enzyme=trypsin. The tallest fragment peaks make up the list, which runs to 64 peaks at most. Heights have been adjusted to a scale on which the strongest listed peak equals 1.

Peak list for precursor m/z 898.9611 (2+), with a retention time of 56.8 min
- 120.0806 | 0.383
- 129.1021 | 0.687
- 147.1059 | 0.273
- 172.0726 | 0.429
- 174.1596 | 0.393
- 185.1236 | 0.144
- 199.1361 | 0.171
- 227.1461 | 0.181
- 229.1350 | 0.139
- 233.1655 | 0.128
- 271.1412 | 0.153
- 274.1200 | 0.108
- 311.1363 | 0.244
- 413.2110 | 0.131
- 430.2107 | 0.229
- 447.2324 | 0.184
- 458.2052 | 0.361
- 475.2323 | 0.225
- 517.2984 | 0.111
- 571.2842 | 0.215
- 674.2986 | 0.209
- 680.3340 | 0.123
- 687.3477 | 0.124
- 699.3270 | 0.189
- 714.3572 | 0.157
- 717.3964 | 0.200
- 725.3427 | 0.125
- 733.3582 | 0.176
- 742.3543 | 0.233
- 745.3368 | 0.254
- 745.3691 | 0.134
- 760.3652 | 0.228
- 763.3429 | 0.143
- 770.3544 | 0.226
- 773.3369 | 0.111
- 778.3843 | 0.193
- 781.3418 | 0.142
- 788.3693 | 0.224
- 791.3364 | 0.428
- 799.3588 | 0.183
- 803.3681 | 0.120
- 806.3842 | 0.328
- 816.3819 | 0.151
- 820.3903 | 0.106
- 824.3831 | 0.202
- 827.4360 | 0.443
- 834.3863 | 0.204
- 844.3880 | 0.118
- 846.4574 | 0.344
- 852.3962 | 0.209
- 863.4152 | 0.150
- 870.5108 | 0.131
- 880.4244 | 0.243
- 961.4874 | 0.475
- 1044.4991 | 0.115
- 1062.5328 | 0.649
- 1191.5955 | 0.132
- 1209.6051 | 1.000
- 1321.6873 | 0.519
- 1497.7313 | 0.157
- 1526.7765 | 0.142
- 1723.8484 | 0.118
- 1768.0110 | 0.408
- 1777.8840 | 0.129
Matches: {"GNVGFIFTN[+0.9840]ESLQEIK": "near certain"}
Modified residues: deamidation on N9 | Precursor error: +4.7 ppm | Explained intensity: 36% | Bonds covered: 8 of 15 | Observed mass: 1795.908 Da | Order not fixed by the main ion series: G1-N2, G4-F5, E10-L12, Q13-K16
Explained peaks: 120.0806: imm. F; 129.1021: y1-H2O; 172.0726: b2; 271.1412: b3; 311.1363: b4-NH3; 458.2052: b5-NH3; 475.2323: b5; 517.2984: y4; 571.2842: b6-NH3; 846.4574: y7; 961.4874: y8; 1062.5328: y9; 1191.5955: y10-H2O; 1209.6051: y10; 1526.7765: y13